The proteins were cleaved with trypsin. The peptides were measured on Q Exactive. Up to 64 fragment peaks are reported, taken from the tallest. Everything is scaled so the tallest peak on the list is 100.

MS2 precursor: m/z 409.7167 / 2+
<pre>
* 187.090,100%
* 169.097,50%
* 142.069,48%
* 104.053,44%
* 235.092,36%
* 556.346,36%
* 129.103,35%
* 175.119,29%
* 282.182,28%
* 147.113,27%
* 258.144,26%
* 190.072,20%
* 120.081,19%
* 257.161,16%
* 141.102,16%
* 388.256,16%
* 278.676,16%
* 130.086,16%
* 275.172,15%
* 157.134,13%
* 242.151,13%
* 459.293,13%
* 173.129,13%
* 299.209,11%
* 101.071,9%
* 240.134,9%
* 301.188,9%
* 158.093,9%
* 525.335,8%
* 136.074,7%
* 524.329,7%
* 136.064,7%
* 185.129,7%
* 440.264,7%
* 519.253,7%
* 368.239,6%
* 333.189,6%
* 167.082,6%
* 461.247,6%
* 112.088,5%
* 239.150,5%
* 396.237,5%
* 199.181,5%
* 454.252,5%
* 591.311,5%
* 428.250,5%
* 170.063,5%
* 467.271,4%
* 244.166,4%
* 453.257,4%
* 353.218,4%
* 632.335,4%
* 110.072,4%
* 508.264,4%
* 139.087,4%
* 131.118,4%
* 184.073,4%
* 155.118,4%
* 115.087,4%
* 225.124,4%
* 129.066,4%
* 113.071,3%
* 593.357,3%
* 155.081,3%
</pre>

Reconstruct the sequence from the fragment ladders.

Taking the precursor at m/z 409.7167 with its charge of 2+, we get a neutral mass of 817.419 Da.

y ladder, starting at 19.018 for water plus a proton, read from the C-terminus:
y1 147.113: +128.095 = K
y2 275.172: +128.059 = Q
y3 388.256: +113.084 = L/I
y4 459.293: +71.037 = A
y5 556.346: +97.053 = P
How far from the last y ion to MH+? 262.08 = a gap (could be D + F, or D + M(+15.99), or M + M, in either order)

These singly charged ions give only part of the sequence: (262.08 Da)PALQK. Any L could be I.

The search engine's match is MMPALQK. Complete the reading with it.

The gap of 262.08 is MM, calculated 262.081.
Whole peptide: calculated 817.419 Da, measured 817.419.

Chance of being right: 99%
Annotation:
ion	m/z
immonium Q	101.07
immonium M	104.05
y1-H2O	129.10
y1-NH3	130.09
y1	147.11
a2	235.09
y2-H2O	257.16
y2-NH3	258.14
y2	275.17
y5(2+)	278.68
PAL internal	282.18
y3	388.26
y4	459.29
y5	556.35